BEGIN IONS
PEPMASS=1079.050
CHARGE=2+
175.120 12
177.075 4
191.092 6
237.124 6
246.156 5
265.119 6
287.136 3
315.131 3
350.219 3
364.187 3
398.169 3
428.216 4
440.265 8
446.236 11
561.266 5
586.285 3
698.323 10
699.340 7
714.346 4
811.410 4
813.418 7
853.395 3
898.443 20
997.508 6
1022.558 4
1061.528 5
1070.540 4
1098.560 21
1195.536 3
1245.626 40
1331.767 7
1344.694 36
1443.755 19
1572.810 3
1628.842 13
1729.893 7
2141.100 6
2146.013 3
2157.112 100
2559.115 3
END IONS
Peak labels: 175.120 [y1]; 246.156 [y2]; 287.136 [internal QTG]; 315.131 [internal GEQ]; 428.216 [b4]; 446.236 [y4]; 561.266 [y5]; 586.285 [b6]; 698.323 [y6]; 714.346 [b7]; 811.410 [y7]; 813.418 [b8]; 898.443 [y8]; 997.508 [y9]; 1070.540 [precursor-NH3++]; 1098.560 [y10]; 1245.626 [y11]; 1344.694 [y12]; 1443.755 [y13]; 1628.842 [y15]; 1729.893 [y16]; 2157.112 [precursor]
Potential peptides:
* LGEQTGQVVFTVSIHDAEAR - secure, 99%
PTMs: none
Elemental formula: C93H149N27O32
Theoretical neutral mass: 2156.0862 Da
Explained intensity: 80%
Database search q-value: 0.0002
Organism: Streptomyces rimosus
Measured neutral mass: 2156.085 Da
Order not shown by the fragments: L1-Q4, A17-E18

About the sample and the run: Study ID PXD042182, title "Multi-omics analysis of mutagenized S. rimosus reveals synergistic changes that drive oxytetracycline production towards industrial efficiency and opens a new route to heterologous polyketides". Source organism: Streptomyces rimosus subsp. rimosus. The sample: material: cells. For digestion, trypsin was used. The mass spectrometer was Q Exactive HF. Fragment peaks have been charge-reduced to 1+ wherever their charge could be determined.